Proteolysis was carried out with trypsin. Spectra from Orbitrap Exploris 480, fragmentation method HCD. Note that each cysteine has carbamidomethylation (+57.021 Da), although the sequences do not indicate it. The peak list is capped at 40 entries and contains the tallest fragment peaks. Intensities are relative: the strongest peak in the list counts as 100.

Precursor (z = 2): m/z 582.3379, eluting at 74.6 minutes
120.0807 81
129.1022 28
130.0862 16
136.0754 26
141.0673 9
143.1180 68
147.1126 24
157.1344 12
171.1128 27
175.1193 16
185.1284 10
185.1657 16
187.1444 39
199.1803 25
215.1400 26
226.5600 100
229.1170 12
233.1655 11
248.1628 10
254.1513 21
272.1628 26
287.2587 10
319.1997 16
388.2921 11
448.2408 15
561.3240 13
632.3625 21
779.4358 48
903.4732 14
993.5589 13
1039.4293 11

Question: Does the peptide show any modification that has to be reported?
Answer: No, none.

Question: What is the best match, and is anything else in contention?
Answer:
* GITLFAIEATK (99%)

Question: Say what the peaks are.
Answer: immonium F = 120.0807, y1-H2O = 129.1022, y1-NH3 = 130.0862, a2 = 143.1180, y1 = 147.1126, internal AI-CO = 157.1344, b2 = 171.1128, internal AI = 185.1284, internal IT-CO = 187.1444, internal IT = 215.1400, y2 = 248.1628, b3-H2O = 254.1513, b3 = 272.1628, y3 = 319.1997, y4 = 448.2408, y5 = 561.3240, y6 = 632.3625, y7 = 779.4358, y9 = 993.5589

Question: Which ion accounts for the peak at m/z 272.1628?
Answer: The annotation at m/z 272.1628 is b3, which stands for the first 3 residues (GIT), charge 1+.

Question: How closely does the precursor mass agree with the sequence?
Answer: Calc. m/z 582.3372, error +1.3 ppm.